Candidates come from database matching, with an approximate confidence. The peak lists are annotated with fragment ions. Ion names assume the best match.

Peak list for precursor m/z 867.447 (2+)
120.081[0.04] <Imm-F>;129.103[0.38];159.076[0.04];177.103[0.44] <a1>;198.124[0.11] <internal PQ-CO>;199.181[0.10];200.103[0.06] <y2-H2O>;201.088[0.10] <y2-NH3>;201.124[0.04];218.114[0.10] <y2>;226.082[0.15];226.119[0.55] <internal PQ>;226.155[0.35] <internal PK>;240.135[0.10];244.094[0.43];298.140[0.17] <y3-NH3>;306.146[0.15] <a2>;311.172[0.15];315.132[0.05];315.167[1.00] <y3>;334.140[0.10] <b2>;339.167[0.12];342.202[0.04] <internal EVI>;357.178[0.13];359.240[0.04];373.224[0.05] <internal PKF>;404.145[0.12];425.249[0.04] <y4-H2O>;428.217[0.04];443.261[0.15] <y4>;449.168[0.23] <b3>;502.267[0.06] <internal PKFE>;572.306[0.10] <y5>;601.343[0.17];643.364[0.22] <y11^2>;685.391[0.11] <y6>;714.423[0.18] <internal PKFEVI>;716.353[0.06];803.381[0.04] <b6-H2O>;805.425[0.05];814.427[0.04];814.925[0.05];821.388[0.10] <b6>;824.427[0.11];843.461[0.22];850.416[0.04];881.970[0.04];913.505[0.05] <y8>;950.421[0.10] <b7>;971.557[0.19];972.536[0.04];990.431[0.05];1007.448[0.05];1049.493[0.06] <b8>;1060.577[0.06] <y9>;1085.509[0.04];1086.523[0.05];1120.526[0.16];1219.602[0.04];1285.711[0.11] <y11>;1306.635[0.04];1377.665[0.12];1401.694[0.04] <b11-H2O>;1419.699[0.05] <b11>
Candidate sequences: {"[+57.0215]-FEDPKFEVIEKPQA": "70%", "something else": "30%"}
Observed mass: 1732.879 Da

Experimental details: Taxon: Homo sapiens. Proteins were proteolysed with trypsin. These are HCD spectra acquired on Q Exactive.